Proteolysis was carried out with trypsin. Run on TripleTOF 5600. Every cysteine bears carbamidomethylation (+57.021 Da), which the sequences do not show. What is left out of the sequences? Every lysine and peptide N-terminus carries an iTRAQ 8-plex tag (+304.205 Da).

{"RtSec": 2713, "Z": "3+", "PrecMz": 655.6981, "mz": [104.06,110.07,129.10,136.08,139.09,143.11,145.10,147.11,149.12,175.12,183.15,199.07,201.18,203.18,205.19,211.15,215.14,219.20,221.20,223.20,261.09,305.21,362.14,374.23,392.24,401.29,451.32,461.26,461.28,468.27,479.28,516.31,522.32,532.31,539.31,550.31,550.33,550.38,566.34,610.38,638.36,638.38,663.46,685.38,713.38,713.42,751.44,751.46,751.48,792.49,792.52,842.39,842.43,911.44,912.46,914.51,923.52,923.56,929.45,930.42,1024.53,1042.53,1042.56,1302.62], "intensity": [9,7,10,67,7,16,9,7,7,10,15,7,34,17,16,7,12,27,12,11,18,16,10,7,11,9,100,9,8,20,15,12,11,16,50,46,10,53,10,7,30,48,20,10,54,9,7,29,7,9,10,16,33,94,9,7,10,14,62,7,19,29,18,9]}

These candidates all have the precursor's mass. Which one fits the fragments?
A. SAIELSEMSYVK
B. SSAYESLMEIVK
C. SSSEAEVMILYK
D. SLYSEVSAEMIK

Best fit: B

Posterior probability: 99%
Annotated peaks: 104.06 M immonium | 136.08 Y immonium | 261.09 ME internal | 305.21 tag ion | 392.24 b1 | 451.32 y1 | 461.26 b2-H2O | 479.28 b2 | 522.32 a3 | 532.31 b3-H2O | 550.31 b3 | 550.38 y2 | 663.46 y3 | 685.38 a4 | 713.38 b4 | 792.52 y4 | 842.43 b5 | 911.44 b6-H2O | 923.56 y5 | 929.45 b6 | 1024.53 b7-H2O | 1042.53 b7 | 1302.62 b9